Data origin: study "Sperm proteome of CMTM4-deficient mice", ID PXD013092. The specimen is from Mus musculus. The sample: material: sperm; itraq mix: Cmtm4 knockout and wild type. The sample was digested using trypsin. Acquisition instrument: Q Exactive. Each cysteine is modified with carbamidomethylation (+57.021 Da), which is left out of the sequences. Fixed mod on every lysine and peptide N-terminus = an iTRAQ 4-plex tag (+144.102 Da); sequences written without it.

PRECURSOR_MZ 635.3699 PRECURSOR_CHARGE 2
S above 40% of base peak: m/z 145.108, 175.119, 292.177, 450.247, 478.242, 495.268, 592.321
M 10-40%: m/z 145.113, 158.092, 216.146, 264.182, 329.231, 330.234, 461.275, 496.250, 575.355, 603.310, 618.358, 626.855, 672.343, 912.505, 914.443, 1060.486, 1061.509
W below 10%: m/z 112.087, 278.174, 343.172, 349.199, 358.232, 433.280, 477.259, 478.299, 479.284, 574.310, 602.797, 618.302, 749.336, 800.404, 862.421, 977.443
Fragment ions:
y1	175.119
y7	912.505
b2	358.232
y1-NH3	158.092
a2	330.234
precursor-NH3^2	626.855
immonium R-NH3	112.087
whole tag	145.108
Candidate: GRPHVYLQR - 90%
Modified residues: only the fixed ones; Monoisotopic mass: 1268.7224 Da; Matched intensity: 21%; Bond coverage: 2 of 8; Protein's organism: Mus musculus; Order not shown by the fragments: G1-R2, P3-Q8